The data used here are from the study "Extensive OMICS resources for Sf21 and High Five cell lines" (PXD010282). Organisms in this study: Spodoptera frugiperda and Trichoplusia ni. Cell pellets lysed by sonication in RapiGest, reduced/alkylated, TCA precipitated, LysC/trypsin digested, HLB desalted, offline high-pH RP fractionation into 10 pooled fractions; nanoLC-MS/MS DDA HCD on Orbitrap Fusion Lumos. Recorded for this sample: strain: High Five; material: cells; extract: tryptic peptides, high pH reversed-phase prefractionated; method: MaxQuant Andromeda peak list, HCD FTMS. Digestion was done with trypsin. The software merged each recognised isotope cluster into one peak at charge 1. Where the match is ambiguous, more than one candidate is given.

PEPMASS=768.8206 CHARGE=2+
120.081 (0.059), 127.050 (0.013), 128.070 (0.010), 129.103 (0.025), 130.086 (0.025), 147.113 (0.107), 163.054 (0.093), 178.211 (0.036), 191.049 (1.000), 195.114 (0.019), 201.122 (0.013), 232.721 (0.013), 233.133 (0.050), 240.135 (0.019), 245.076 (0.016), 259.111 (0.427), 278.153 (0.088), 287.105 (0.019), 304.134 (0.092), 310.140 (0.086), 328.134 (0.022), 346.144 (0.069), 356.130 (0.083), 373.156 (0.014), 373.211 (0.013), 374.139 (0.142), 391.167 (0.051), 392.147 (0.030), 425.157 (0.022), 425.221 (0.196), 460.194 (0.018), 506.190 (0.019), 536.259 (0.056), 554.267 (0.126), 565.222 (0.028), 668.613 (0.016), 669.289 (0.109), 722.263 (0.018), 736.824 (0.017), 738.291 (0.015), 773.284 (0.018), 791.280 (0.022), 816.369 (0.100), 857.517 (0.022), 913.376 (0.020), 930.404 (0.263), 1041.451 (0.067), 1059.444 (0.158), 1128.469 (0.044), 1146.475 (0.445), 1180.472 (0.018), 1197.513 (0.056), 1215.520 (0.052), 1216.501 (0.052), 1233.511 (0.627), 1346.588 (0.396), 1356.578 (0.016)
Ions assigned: 147.113 (y1 +K), 278.153 (y2 +M), 425.221 (y3 +F), 554.267 (y4 +E), 669.289 (y5 +D), 816.369 (y6 +F), 930.404 (y7 +N), 1059.444 (y8 +E), 1146.475 (y9 +S), 1233.511 (y10 +S), 1346.588 (y11 +I), 191.049 (b1 +[Carbamyl]-M[Oxidation]), 304.134 (b2 +I), 391.167 (b3 +S), 129.103 (y1-H2O), 130.086 (y1-NH3), 536.259 (y4-H2O), 913.376 (y7-NH3), 1041.451 (y8-H2O), 1128.469 (y9-H2O), 565.222 (y9-NH3(2+)), 1216.501 (y10-NH3), 240.135 (b2-CH4SO), 373.156 (b3-H2O), 460.194 (b4-H2O), 163.054 (a1), 736.824 (p-CH4SO(2+)), 201.122 (int IS), 245.076 (int DE), 392.147 (int FDE), 506.190 (int ENFD), 120.081 (Imm-F)
Interpretation: [Carbamyl]-M[Oxidation]ISSENFDEFMK (90%)
Molecular formula: C65H97N15O24S2; Theoretical neutral mass: 1535.6272 Da; Matched intensity: 77%; Bond coverage: 11 of 11; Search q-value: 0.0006; Protein match: Fatty acid-binding protein, muscle (LOC113493519, A0A7E5VGA5); Residues: 10-21; Species: Trichoplusia ni; Precursor neutral mass: 1535.627 Da; Order taken from the database: none